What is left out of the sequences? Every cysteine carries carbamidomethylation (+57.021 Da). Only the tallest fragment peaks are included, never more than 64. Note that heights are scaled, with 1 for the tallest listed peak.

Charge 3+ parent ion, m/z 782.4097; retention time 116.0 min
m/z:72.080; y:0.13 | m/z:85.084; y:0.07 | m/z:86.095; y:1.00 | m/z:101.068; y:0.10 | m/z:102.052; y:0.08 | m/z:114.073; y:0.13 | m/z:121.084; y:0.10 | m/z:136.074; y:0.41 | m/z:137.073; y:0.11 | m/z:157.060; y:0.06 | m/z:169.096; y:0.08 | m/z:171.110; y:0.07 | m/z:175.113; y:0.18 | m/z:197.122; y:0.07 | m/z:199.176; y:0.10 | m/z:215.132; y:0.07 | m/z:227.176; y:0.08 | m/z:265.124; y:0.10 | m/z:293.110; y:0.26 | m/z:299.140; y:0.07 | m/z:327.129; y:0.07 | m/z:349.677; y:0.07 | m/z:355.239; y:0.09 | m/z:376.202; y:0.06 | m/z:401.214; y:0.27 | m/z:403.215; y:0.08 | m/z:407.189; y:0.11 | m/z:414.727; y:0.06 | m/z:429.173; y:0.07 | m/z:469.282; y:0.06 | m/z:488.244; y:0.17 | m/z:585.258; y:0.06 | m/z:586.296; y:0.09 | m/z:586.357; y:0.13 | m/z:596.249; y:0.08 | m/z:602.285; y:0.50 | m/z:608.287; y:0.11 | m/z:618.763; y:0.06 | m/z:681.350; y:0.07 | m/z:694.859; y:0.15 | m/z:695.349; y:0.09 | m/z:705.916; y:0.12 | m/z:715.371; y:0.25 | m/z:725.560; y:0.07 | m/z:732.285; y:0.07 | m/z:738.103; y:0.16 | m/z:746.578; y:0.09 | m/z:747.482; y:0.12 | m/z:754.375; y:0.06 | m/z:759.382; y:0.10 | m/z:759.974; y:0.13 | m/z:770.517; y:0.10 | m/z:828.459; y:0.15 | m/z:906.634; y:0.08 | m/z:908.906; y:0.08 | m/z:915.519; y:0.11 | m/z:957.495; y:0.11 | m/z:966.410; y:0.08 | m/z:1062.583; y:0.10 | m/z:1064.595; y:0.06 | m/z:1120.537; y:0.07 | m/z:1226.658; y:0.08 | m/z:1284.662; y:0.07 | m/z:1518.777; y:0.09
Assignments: {"86.095": "imm L/I", "602.285": "y5", "136.074": "imm Y", "401.214": "y3", "293.110": "internal-YE", "715.371": "y6", "488.244": "y4", "828.459": "y7", "72.080": "imm V", "957.495": "y8", "915.519": "b9", "1062.583": "b10", "355.239": "b4", "227.176": "internal-IL", "1120.537": "y9", "349.677": "y6-NH3++", "171.110": "b2", "414.727": "y7++", "585.258": "y5-NH3"}
First choice: LGLALNFSVFYYEILNSPER, 99%
Mods: none; Calculated monoisotopic mass: 2344.2103 Da; Measured neutral mass: 2344.207 Da; Order taken from the database: L1-G2, L3-A4, L5-V9, P18-R20

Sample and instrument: The sample comes from Morus alba. Sample details: material: suspension culture cells; extract: total protein, phenol extraction, tryptic digest. Digested with trypsin. Spectra were acquired by CID fragmentation; the instrument was 6550 iFunnel Q-TOF LC/MS.